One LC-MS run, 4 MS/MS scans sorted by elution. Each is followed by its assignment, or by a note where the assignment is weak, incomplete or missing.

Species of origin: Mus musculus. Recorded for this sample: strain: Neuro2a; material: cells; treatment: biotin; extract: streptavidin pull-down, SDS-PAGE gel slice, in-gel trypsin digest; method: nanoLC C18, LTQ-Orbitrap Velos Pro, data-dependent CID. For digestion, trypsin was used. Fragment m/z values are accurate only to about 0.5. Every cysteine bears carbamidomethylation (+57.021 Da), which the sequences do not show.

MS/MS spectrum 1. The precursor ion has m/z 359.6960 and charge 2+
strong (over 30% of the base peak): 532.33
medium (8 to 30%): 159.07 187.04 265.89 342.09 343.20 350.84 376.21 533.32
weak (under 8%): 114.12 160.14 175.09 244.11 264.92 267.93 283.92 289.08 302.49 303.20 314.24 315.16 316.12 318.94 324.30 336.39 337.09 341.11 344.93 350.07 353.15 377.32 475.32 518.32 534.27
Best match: SVGVSNR
Reliability: 99%
Ion assignments:
| m/z | ion |
|---|---|
| 159.07 | a2 |
| 175.09 | y1 |
| 187.04 | b2 |
| 315.16 | a4 |
| 343.20 | b4 |
| 350.84 | precursor-18^2 |
| 376.21 | y3 |
| 377.32 | y3 13C |
| 475.32 | y4 |
| 532.33 | y5 |
| 533.32 | y5 13C |

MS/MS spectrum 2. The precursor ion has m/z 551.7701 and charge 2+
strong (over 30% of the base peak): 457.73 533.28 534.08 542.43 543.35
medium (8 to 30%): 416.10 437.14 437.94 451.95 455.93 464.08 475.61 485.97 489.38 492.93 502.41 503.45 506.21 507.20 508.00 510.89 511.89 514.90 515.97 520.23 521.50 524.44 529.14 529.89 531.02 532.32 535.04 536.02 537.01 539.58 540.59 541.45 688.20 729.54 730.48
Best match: unassigned

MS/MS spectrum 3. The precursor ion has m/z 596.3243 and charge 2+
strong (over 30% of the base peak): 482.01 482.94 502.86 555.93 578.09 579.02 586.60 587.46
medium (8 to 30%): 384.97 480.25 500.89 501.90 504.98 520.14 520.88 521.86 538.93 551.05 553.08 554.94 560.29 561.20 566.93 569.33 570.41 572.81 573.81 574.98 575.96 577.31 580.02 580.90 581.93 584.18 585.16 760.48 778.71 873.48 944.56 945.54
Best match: not identified

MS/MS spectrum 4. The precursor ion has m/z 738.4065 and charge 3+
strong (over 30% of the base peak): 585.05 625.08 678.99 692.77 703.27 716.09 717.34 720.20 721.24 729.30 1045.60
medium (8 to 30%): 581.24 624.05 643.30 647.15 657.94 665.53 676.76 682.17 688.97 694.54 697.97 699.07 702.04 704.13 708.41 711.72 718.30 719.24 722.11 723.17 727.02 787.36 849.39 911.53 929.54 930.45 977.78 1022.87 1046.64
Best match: GAPQPAAGGAAPVPAAGGGANSLLLK
Reliability: 60%
Lower-ranked matches: something else (40%)
Ion assignments:
| m/z | ion |
|---|---|
| 585.05 | y13^2 |
| 849.39 | b11 |
| 911.53 | y10-18 |
| 929.54 | y10 |
| 977.78 | b24^2 |
| 1045.60 | b13 |
| 1046.64 | b13 13C |